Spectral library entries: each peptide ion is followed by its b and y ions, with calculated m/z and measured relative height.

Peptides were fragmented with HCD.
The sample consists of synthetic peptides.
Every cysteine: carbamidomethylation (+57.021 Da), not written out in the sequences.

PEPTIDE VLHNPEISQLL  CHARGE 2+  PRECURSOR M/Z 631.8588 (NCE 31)
132.102	18	y1
213.160	1	b2
245.186	61	y2
345.682	30	b6 2+
350.219	30	b3
373.245	4	y3
402.224	23	b7 2+
445.740	16	b8 2+
464.262	77	b4
509.769	16	b9 2+
561.314	2	b5
566.311	7	b10 2+
690.357	92	b6
799.456	2	y7
803.441	84	b7
890.473	26	b8
1018.532	100	b9
1131.616	10	b10

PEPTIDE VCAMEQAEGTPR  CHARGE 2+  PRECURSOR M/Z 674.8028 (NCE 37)
175.119	29	y1
260.106	47	b2
272.172	24	y2
331.143	40	b3
430.241	33	y4
559.283	18	y5
630.321	38	y6
758.379	42	y7
887.422	52	y8
1018.462	56	y9
1089.499	100	y10
1249.530	5	y11

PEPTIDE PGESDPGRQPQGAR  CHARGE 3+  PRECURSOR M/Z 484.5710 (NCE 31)
155.081	5	b2
175.119	2	y1
264.648	1	y5 2+
284.124	4	b3
303.178	1	y3
371.156	1	b4
406.728	1	y7 2+
435.239	1	y8 2+
483.765	100	y9 2+
486.183	12	b5
528.289	2	y5
541.279	1	y10 2+
584.794	5	y11 2+
639.297	1	b13 2+
649.316	7	y12 2+
656.347	1	y6
677.827	35	y13 2+

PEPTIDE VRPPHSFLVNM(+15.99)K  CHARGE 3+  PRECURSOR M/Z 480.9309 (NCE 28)
147.113	15	y1
256.177	31	b2
294.174	100	b5 2+
337.690	86	b6 2+
353.230	18	b3
408.191	29	y3
411.224	38	b7 2+
450.282	10	b4
467.767	30	b8 2+
507.260	47	y4
517.301	18	b9 2+
574.322	19	b10 2+
587.341	40	b5
593.308	13	y10 2+
620.344	55	y5
647.840	5	b11 2+
674.373	4	b6
767.412	26	y6
821.442	5	b7
854.444	42	y7
934.526	4	b8
1033.594	2	b9

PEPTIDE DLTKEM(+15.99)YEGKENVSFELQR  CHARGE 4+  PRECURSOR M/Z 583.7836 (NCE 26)
175.119	13	y1
229.118	20	b2
303.178	8	y2
330.166	3	b3
346.690	12	y5 2+
390.206	3	y6 2+
416.262	26	y3
545.304	39	y4
547.587	3	b14 3+
587.304	3	b5
653.841	10	y11 2+
668.323	6	y16 3+
692.373	42	y5
702.005	100	y17 3+
727.827	22	b12 2+
777.361	17	b13 2+
779.405	27	y6
820.877	8	b14 2+
937.933	4	y15 2+

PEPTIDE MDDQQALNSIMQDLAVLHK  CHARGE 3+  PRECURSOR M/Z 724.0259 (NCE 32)
147.113	18	y1
247.075	40	b2
284.172	59	y2
340.726	3	y6 2+
362.102	25	b3
397.256	57	y3
462.269	4	y8 2+
490.160	19	b4
496.324	28	y4
527.789	12	y9 2+
567.361	37	y5
584.331	2	y10 2+
618.219	20	b5
627.847	6	y11 2+
680.445	34	y6
684.869	10	y12 2+
689.256	26	b6
741.411	8	y13 2+
776.929	10	y14 2+
795.472	62	y7
802.340	20	b7
840.959	5	y15 2+
904.988	2	y16 2+
916.383	6	b8
923.531	54	y8
962.501	3	y17 2+
1003.415	20	b9
1020.015	4	y18 2+
1054.571	100	y9
1116.499	4	b10
1167.655	15	y10
1254.688	17	y11
1368.730	16	y12
1481.814	4	y13
1552.852	2	y14

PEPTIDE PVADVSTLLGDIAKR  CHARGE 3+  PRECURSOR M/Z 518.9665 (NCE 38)
175.119	49	y1
197.128	20	b2
244.171	8	y4 2+
268.166	14	b3
330.195	6	y6 2+
374.251	20	y3
383.193	32	b4
386.737	14	y7 2+
482.261	11	b5
487.335	30	y4
537.319	9	y10 2+
602.362	17	y5
659.383	100	y6
670.341	9	b7
772.468	59	y7
885.552	17	y8
1073.631	10	y10

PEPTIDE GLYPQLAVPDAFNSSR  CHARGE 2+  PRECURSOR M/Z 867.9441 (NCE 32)
171.113	2	b2
175.119	2	y1
262.151	1	y2
334.176	3	b3
349.183	1	y3
431.229	1	b4
447.209	1	y8 2+
463.226	1	y4
496.743	1	y9 2+
559.287	1	b5
610.294	2	y5
672.372	4	b6
681.331	24	y6
701.360	7	y13 2+
743.409	2	b7
782.891	1	y14 2+
796.358	2	y7
842.477	1	b8
893.411	100	y8
992.480	25	y9
1063.517	36	y10
1176.601	22	y11
1304.659	4	y12
1401.712	14	y13
1564.775	1	y14

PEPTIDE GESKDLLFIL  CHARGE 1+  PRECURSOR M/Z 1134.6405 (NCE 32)
187.071	7	b2
245.186	2	y2
274.103	6	b3
402.198	15	b4
517.225	80	b5
630.309	100	b6
743.393	95	b7
861.544	3	y7
890.462	93	b8
948.576	3	y8
1003.546	53	b9

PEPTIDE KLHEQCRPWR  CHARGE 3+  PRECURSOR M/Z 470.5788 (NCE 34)
175.119	18	y1
229.629	1	y3 2+
242.186	4	b2
379.245	2	b3
387.695	2	y5 2+
451.724	10	y6 2+
458.251	9	y3
516.246	26	y7 2+
584.775	100	y8 2+
641.317	67	y9 2+

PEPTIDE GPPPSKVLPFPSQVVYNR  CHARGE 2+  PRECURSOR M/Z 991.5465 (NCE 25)
155.081	22	b2
175.119	13	y1
252.134	11	b3
289.162	6	y2
452.225	7	y3
564.314	16	b6
663.382	25	b7
776.466	73	b8
914.509	100	y16 2+
962.505	21	y8
963.036	11	y17 2+
1020.588	9	b10
1206.627	82	y10
1319.711	38	y11
1418.779	25	y12
1730.959	12	y15
1828.012	9	y16

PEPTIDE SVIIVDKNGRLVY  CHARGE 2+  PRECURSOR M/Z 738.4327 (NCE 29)
182.081	5	y1
187.108	50	b2
281.150	2	y2
300.192	100	b3
413.276	35	b4
425.251	3	y7 2+
482.764	5	y8 2+
512.344	7	b5
532.298	19	y9 2+
541.819	11	b10 2+
588.840	33	y10 2+
598.362	11	b11 2+
607.356	9	y5
627.371	2	b6
645.382	48	y11 2+
647.896	23	b12 2+
694.917	2	y12 2+
721.399	25	y6
755.466	2	b7
849.494	37	y7
869.509	2	b8
964.521	62	y8
1063.589	71	y9
1176.674	42	y10
1195.716	1	b11
1289.758	14	y11

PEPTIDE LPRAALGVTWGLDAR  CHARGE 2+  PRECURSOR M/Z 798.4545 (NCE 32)
175.119	13	y1
211.144	3	b2
246.156	100	y2
361.183	2	y3
367.245	6	b3
531.289	2	y5
622.404	2	b6
679.425	2	b7
693.386	9	y13 2+
717.368	3	y6
741.912	7	y14 2+
778.493	4	b8
818.416	5	y7
879.541	5	b9
917.484	3	y8
974.505	11	y9
1122.642	4	b11
1158.627	5	y11
1229.664	10	y12
1235.726	2	b12
1350.753	68	b13
1421.790	3	b14

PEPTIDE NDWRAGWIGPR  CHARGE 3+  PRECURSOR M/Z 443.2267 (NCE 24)
165.100	2	y3 2+
175.119	14	y1
221.642	8	y4 2+
230.077	11	b2
272.172	26	y2
329.193	84	y3
442.277	44	y4
456.762	11	y8 2+
549.801	100	y9 2+
607.315	51	y10 2+
685.378	3	y6
700.316	5	b6
756.415	4	y7
886.395	12	b7